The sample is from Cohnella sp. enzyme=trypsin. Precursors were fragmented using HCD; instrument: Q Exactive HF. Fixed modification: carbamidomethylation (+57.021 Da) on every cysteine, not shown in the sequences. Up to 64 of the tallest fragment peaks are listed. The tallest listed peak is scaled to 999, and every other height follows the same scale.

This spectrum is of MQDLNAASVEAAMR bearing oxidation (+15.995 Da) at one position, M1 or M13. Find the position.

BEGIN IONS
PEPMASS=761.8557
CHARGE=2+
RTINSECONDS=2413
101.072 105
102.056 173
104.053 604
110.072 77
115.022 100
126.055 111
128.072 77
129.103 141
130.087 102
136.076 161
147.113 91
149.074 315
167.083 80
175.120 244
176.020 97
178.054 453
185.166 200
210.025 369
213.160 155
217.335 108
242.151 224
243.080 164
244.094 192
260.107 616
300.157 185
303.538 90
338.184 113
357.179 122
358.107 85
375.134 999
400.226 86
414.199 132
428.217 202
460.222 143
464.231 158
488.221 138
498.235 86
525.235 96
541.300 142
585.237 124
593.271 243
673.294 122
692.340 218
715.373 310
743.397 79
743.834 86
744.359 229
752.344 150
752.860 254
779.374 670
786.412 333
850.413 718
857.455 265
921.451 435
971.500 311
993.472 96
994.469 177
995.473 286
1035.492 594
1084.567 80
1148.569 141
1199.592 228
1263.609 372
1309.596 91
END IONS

b_3 at 375.134, y_7 at 779.374 and y_8 at 850.413 will fit M13 but will not fit M1. Answer: M13 (MQDLNAASVEAAM[Oxidation]R).

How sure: very strong, 99%
Ion assignments: 101.072 Q immonium; 102.056 E immonium; 104.053 M immonium; 175.120 y_1; 243.080 b_2-NH3; 244.094 internal QD; 260.107 b_2; 300.157 internal VEA; 357.179 internal QDL; 358.107 b_3-NH3; 375.134 b_3; 414.199 internal DLNA; 460.222 a_4; 464.231 y_4; 488.221 b_4; 585.237 b_5-NH3; 593.271 y_5; 673.294 b_6; 692.340 y_6; 715.373 y_7-CH4SO; 752.860 p-H2O²⁺; 779.374 y_7; 786.412 y_8-CH4SO; 850.413 y_8; 857.455 y_9-CH4SO; 921.451 y_9; 971.500 y_10-CH4SO; 1035.492 y_10; 1148.569 y_11; 1263.609 y_12